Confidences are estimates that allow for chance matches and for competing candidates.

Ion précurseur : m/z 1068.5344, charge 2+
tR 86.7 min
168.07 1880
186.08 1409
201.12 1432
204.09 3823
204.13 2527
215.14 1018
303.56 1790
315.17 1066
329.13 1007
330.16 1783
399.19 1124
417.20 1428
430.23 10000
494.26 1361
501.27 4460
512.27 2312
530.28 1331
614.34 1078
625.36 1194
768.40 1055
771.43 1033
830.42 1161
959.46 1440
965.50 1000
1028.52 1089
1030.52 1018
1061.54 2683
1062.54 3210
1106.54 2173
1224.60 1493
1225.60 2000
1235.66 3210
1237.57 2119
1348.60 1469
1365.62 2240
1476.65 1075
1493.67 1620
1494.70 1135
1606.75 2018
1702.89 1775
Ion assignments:
  204.13 y2
  430.23 y4
  501.27 y5
  614.34 y6
  830.42 y8
  959.46 y9
  1106.54 y10
  1237.57 y11
  1365.62 y12
  1493.67 y13
  1606.75 y14
  201.12 b2
  417.20 b4
  530.28 b5
  771.43 b7
  1030.52 b9
  315.17 y3-H2O
  1348.60 y12-NH3
  1476.65 y13-NH3
  399.19 b4-H2O
  512.27 b5-H2O
  625.36 b6-H2O
  215.14 int TL
  330.16 int DTL
Top candidate: TVDTLLQQMFESEIAPEGK (almost certain, 99%)
Modified residues: none
Formula: C93H150N22O33S
Calculated mass: 2135.0456 Da
Error: +4.0 ppm
Intensity explained: 62%
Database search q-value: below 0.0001
Neutral mass: 2135.054 Da
Residues the ladder does not order: T1-V2, D3-T4, S12-E13, P16-E17, G18-K19

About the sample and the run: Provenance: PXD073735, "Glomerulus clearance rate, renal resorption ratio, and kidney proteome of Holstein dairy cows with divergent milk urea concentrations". The sample analysed here came from Bos taurus. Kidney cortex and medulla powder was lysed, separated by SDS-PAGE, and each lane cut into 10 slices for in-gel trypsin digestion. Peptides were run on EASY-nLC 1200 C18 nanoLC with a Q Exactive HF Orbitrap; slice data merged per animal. The sample: strain: German Holstein; material: kidney cortex and medulla; medium: total mixed ration, 15% crude protein. Digestion enzyme: trypsin. Acquired on Q Exactive HF.